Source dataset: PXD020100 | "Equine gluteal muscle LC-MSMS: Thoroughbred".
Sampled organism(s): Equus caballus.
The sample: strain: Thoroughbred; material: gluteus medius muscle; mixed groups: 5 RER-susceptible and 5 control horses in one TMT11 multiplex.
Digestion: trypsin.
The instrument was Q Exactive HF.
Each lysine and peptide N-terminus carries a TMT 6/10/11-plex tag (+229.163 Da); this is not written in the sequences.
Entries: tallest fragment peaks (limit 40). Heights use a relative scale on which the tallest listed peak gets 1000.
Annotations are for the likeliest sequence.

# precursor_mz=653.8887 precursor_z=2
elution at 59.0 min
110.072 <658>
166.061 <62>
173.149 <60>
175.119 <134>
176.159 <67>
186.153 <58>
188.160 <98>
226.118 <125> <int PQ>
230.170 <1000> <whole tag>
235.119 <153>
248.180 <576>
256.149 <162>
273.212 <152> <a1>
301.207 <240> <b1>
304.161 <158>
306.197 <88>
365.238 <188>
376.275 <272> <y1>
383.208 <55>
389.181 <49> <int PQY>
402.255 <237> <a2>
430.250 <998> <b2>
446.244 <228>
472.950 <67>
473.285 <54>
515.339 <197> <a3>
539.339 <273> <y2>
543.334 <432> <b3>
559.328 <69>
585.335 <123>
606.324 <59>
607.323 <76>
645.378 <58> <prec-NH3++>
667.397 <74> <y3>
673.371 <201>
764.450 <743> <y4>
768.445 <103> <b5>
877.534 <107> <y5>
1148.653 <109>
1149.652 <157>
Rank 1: AELPQYK (prob. 99%)
PTMs: only the fixed ones | Elemental formula: C55[13C]8H101N11[15N]2O16 | Explained intensity: 58% | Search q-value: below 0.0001 | From protein: Myozenin 1 (MYOZ1, F6YGN8) | Protein positions: 202-208 | Species: Equus caballus